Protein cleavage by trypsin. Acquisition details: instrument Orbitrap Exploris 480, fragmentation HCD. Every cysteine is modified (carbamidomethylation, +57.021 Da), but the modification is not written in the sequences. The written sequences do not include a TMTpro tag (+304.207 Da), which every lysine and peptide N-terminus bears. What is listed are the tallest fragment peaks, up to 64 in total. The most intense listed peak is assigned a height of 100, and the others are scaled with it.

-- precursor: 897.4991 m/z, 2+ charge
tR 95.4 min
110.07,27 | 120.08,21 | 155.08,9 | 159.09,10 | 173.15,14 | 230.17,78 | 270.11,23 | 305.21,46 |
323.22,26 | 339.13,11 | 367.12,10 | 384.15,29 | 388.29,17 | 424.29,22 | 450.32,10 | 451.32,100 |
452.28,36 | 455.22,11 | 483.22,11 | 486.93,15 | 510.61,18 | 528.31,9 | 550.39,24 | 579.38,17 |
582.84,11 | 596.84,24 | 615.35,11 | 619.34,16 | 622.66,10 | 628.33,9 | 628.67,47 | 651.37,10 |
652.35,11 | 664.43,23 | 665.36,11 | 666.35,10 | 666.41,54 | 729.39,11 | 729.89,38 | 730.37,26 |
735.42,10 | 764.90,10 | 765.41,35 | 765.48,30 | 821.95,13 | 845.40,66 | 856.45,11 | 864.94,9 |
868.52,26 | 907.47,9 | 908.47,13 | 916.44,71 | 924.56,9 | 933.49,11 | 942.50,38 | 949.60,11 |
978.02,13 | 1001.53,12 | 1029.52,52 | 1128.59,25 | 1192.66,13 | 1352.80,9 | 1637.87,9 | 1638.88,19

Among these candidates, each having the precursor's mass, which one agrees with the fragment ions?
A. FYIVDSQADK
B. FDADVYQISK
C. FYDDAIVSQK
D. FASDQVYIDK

C

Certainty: near certain, 99%
Explained peaks: 451.32 = y_1 | 579.38 = y_2 | 666.41 = y_3 | 765.48 = y_4 | 949.60 = y_6 | 452.28 = b_1 | 615.35 = b_2 | 730.37 = b_3 | 845.40 = b_4 | 916.44 = b_5 | 1029.52 = b_6 | 1128.59 = b_7 | 424.29 = a_1 | 1001.53 = a_6 | 120.08 = imm(F) | 305.21 = tag ion